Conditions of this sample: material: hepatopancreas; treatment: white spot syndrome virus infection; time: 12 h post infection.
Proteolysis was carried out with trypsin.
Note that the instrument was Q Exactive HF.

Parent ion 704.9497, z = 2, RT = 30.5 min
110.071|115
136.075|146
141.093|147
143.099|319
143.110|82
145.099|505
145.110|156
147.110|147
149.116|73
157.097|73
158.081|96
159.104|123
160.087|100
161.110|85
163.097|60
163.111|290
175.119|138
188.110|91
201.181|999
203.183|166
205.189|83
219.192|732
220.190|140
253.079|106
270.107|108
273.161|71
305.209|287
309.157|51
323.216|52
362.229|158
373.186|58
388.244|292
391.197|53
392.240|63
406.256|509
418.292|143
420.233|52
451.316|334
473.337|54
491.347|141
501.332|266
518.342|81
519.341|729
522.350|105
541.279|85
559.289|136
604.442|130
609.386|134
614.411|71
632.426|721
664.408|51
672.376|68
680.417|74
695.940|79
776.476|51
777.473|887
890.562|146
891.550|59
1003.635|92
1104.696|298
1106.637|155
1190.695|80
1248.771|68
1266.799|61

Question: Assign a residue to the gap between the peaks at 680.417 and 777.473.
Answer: The distance between the peaks is 97.056, which fits the residue mass of proline (P), 97.053.

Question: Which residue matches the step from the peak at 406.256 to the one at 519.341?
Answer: The interval measures 113.085 and matches leucine or isoleucine (L/I), residue mass 113.084.

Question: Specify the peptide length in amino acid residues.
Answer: Its length is 8 residues.

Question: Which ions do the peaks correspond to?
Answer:
  451.316 y1 +K[iTRAQ8plex]
  522.350 y2 +A
  609.386 y3 +S
  680.417 y4 +A
  777.473 y5 +P
  890.562 y6 +I
  1003.635 y7 +I
  406.256 b1 +[iTRAQ8plex]-T
  519.341 b2 +I
  632.426 b3 +I
  501.332 b2-H2O
  614.411 b3-H2O
  491.347 a2
  604.442 a3
  695.940 precursor-H2O^2+
  305.209 intact tag

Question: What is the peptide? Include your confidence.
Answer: [iTRAQ8plex]-TIIPASAK[iTRAQ8plex] [99%]

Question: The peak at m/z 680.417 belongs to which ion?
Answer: The ion y4 accounts for m/z 680.417: the last 4 residues (ASAK), charge 1+.

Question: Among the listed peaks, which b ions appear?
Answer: b1, b2 and b3.

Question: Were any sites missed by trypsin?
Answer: No missed cleavages.

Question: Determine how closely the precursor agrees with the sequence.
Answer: Theoretical m/z = 704.9528, thus error = -4.4 ppm.